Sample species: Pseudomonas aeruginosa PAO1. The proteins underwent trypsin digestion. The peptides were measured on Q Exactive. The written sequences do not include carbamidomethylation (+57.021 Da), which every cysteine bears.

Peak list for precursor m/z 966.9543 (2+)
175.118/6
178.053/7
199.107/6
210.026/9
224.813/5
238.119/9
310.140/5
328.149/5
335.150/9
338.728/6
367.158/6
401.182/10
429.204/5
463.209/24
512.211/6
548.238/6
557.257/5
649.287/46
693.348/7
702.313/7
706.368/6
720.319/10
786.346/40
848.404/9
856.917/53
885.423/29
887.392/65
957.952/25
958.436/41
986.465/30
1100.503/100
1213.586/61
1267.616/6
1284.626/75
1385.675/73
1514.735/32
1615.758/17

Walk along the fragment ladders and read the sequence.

With m/z 966.9543 and charge 2+, the precursor has a neutral mass of 1931.894 Da.

Series: y; read from: C-terminus; start: water plus a proton (19.018):
y1 175.118: +156.100 = R
y2 335.150: +160.032 = C(+57.02)
y3 463.209: +128.059 = Q
y5 786.346: +323.137 = a mass that would fit H + W
y6 887.392: +101.046 = T
y7 986.465: +99.073 = V
y8 1100.503: +114.038 = N
y9 1213.586: +113.083 = L/I
y11 1385.675: +172.089 = a mass that would fit A + T
y12 1514.735: +129.060 = E
Between the last y ion and the whole peptide (MH+): 418.17 = unidentified residues

Stepping through the b ions from the N-terminus, beginning from a proton (1.007):
b 548.238: +547.231 = unidentified residues
b 649.287: +101.049 = T
b 720.319: +71.032 = A
b 1284.626: +564.307 = unidentified residues

The complement of y 786.346 lies 137.06 from b 1284.626: H
The complement of y 463.209 lies 186.07 from b 1284.626: W

Putting the steps together: <418.17>ETALNVTHWQCR. This is not a full sequence. Read L as L or I.

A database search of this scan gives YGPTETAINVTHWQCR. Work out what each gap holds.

YGPT accounts for the 418.17 gap (calc. 418.185).
Total: 1931.895 Da calculated, 1931.894 Da from the precursor.

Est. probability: 99%
What each peak is:
175.118,y1
335.150,y2
463.209,y3
786.346,y5
887.392,y6
986.465,y7
1100.503,y8
1213.586,y9
1385.675,y11
693.348,y11^2+
1514.735,y12
1615.758,y13
856.917,y14^2+
885.423,y15^2+
548.238,b5
649.287,b6
720.319,b7
1284.626,b12
848.404,y14-NH3^2+
401.182,b4-H2O
702.313,b7-H2O
1267.616,b12-NH3
957.952,precursor-H2O^2+
958.436,precursor-NH3^2+
199.107,internal PT
310.140,internal PTE-H2O
328.149,internal PTE